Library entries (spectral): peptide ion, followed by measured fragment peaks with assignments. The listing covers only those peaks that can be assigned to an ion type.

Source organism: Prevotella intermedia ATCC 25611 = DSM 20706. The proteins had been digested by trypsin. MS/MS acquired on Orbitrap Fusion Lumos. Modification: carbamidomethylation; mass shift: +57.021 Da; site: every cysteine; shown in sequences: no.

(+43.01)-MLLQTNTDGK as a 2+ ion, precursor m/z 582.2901
- 84.081:1 (immonium K-NH3)
- 86.096:2 (immonium L/I)
- 129.102:4 (y1-H2O)
- 130.086:2 (y1-NH3)
- 147.059:7 (a1)
- 147.113:4 (y1)
- 186.124:1 (y2-H2O)
- 204.134:9 (y2)
- 216.098:1 (int TN)
- 242.150:2 (int LQ)
- 260.143:100 (a2)
- 288.138:38 (b2)
- 319.162:4 (y3)
- 343.198:1 (int LQT)
- 373.228:1 (a3)
- 401.222:9 (b3)
- 420.209:5 (y4)
- 432.173:1 (int TNTD)
- 517.228:1 (y5-NH3)
- 529.281:2 (b4)
- 534.252:7 (y5)
- 573.281:1 (parent-H2O^2+)
- 617.290:2 (y6-H2O)
- 618.276:1 (y6-NH3)
- 635.300:25 (y6)
- 727.339:1 (b6-NH3)
- 745.348:5 (y7-H2O)
- 746.333:13 (y7-NH3)
- 763.359:19 (y7)
- 858.432:5 (y8-H2O)
- 859.422:4 (y8-NH3)
- 876.442:53 (y8)
- 972.504:1 (y9-NH3)
- 989.526:9 (y9)
Match confidence: high, 85%

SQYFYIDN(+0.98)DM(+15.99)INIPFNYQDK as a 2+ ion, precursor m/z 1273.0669
- 120.081:2 (immonium F)
- 136.076:7 (immonium Y)
- 216.098:30 (b2)
- 262.140:4 (y2)
- 283.145:9 (int YF-CO)
- 292.130:2 (int QY)
- 311.140:13 (int YF)
- 359.172:8 (int PFN)
- 361.152:3 (b3-H2O)
- 362.135:2 (b3-NH3)
- 372.189:3 (y3-H2O)
- 373.172:4 (y3-NH3)
- 378.097:2 (int N(+0.98)DM(+15.99))
- 379.162:25 (b3)
- 390.199:5 (y3)
- 392.183:2 (int YID)
- 474.203:6 (int YFY)
- 498.236:4 (a4)
- 508.220:3 (b4-H2O)
- 522.236:5 (int PFNY)
- 526.231:7 (b4)
- 553.263:11 (y4)
- 650.291:7 (int PFNYQ)
- 661.299:3 (a5)
- 667.306:10 (y5)
- 671.284:2 (b5-H2O)
- 672.273:2 (b5-NH3)
- 689.294:5 (b5)
- 765.322:10 (int PFNYQD)
- 814.374:4 (y6)
- 893.417:4 (y7-H2O)
- 894.403:11 (y7-NH3)
- 911.427:100 (y7)
- 1024.511:8 (y8)
- 1138.555:7 (y9)
- 1251.637:2 (y10)
- 1334.676:3 (y11-CH4SO)
- 1398.668:2 (y11)
- 1449.698:2 (y12-CH4SO)
- 1513.699:2 (y12)
- 1564.729:3 (y13-CH4SO)
- 1628.726:3 (y13)
- 1679.756:4 (y14-CH4SO)
- 1743.753:3 (y14)
- 1792.835:2 (y15-CH4SO)
Match confidence: very high, 99%